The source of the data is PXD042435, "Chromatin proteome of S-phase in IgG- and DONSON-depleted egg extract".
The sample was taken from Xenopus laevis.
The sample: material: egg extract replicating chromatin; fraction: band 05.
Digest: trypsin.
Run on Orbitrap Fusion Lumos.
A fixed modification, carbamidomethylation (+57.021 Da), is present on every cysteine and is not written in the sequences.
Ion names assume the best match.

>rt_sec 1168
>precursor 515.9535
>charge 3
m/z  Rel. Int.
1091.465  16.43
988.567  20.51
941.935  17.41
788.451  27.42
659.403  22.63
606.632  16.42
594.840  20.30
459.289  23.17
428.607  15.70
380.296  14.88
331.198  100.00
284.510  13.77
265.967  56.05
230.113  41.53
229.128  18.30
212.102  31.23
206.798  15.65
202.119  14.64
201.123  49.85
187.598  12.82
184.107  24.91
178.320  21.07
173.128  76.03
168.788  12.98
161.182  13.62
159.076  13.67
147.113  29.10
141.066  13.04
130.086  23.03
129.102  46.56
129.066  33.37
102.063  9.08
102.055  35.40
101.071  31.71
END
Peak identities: a2 101.07, immonium E 102.06, b2 129.07, y1-H2O 129.10, y1-NH3 130.09, int. GT-H2O 141.07, y1 147.11, int. GT 159.08, int. SL-CO 173.13, int. SL 201.12, a3 202.12, b3-H2O 212.10, b3 230.11, y3 331.20, y4 459.29, y11^2+ 594.84, y6 659.40, y7 788.45, y9 988.57
Interpretation: AGTQSLSLESLKPSK 99%
Mods: none
Chemical formula: C66H116N18O24
Calculated monoisotopic mass: 1544.8410 Da
Mass error: -1.5 ppm
Explained intensity: 70%
Bonds covered: 9 of 14
Observed mass: 1544.839 Da